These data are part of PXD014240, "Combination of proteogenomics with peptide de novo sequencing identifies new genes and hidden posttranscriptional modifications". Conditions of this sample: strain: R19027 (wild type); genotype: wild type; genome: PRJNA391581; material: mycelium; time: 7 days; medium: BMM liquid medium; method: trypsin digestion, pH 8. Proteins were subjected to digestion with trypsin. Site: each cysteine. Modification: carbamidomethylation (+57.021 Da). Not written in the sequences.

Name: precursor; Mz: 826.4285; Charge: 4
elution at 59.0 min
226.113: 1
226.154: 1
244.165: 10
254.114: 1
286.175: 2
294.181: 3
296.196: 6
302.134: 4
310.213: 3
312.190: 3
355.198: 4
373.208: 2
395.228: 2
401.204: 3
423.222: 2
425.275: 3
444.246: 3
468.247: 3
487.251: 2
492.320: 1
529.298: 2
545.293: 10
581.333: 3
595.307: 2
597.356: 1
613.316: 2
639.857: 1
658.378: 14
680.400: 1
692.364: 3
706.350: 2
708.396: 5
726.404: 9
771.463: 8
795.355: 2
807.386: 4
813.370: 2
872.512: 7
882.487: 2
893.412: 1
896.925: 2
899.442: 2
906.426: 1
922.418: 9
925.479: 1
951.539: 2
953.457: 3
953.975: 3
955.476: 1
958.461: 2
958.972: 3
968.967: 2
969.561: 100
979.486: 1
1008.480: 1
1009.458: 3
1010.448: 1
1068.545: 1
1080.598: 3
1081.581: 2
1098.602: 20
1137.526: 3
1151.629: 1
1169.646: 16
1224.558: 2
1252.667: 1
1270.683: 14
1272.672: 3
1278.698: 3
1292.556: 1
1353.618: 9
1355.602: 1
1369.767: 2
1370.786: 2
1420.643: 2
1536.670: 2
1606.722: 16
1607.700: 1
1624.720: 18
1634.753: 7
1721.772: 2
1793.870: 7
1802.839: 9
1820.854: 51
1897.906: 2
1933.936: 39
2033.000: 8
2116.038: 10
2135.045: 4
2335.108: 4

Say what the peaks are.
- y2 +PK, 244.165
- y3 +E, 373.208
- y4 +A, 444.246
- y5 +T, 545.293
- y6 +I, 658.378
- y7 +I, 771.463
- y8 +T, 872.512
- y9 +P, 969.561
- y10 +E, 1098.602
- y11 +A, 1169.646
- y12 +T, 1270.683
- y13 +V, 1369.767
- y26^3, 925.479
- b3 +SVV, 286.175
- b4 +D, 401.204
- b5 +K, 529.298
- b6 +Y, 692.364
- b7 +D, 807.386
- b8 +D, 922.418
- b9 +S, 1009.458
- b10 +K, 1137.526
- b11 +S, 1224.558
- b12 +E, 1353.618
- b15 +PSS, 1624.720
- b16 +P, 1721.772
- b17 +V, 1820.854
- b18 +I, 1933.936
- b19 +V, 2033.000
- y2-18, 226.154
- y3-18, 355.198
- y9-18, 951.539
- y10-18, 1080.598
- y10-17, 1081.581
- y11-18, 1151.629
- y12-18, 1252.667
- b15-18, 1606.722
- b15-17, 1607.700
- b17-18, 1802.839
- b18-18^2, 958.461
- b18-17^2, 958.972
- b19-17^2, 1008.480
- b20-18, 2116.038
- internal-PTI-18, 294.181
- internal-TAE, 302.134
- internal-PVI, 310.213
- internal-PTI, 312.190
- internal-PTII, 425.275
- internal-PSSPV, 468.247
- internal-PSSPVI, 581.333
- internal-PTIITA, 597.356

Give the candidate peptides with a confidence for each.
1) SVVDKYDDSKSEPSSPVIVTAEPTIITAEPK: confident

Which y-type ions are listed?
y2, y3, y4, y5, y6, y7, y8, y9, y10, y11, y12, y13 and y26.

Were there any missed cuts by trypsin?
Count: 2. Location: after K5 and K10.